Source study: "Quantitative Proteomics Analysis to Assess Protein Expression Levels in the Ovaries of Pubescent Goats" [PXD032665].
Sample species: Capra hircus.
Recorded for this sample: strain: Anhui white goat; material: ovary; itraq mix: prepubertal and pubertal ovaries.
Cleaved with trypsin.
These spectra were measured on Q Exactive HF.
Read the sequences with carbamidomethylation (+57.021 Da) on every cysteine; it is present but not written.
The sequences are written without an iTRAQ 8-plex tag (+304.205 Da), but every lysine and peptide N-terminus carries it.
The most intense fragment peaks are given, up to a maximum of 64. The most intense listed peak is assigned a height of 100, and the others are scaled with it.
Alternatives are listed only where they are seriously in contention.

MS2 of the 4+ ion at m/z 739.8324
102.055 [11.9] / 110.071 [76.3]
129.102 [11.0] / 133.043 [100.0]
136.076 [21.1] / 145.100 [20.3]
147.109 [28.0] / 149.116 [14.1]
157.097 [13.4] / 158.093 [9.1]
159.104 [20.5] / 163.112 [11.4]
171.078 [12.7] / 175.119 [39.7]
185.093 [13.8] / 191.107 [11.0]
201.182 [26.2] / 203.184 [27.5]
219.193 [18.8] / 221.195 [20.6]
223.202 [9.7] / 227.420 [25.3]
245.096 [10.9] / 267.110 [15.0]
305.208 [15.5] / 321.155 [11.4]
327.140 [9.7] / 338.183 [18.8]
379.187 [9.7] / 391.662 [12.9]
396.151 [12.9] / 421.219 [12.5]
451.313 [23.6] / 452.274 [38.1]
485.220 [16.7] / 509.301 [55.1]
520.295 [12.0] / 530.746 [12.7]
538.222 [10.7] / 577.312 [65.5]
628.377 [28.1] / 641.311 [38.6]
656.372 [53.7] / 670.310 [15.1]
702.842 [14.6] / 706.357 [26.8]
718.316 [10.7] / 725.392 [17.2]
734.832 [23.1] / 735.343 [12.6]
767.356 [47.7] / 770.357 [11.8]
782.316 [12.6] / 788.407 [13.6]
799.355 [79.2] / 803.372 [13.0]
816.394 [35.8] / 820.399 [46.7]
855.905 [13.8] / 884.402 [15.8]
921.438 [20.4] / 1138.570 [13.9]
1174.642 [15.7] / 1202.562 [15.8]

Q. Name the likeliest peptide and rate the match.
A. FGFCPM(+15.99)AAHEEICTTNEGVM(+15.99)YR [99%]

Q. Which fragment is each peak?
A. y1 (175.119); y2 (338.183); y3 (485.220); y5 (641.311); y5++ (321.155); y6 (770.357); y7 (884.402); b1 (452.274); b2 (509.301); b3 (656.372); b4 (816.394); b8 (1202.562); b9++ (670.310); b10++ (734.832); b11++ (799.355); b12++ (855.905); y1-NH3 (158.093); y3-CH4SO (421.219); y5-CH4SO (577.312); y6-CH4SO (706.357); y7-CH4SO (820.399); y8-CH4SO (921.438); b8-CH4SO (1138.570); a3 (628.377); a4 (788.407); precursor-H2O++++ (735.343); internal-GV-CO (129.102); internal-GV (157.097); internal-PM(+15.99) (245.096); internal-HE (267.110); internal-HEE (396.151); imm E (102.055); imm H (110.071); imm C(cam) (133.043); imm Y (136.076)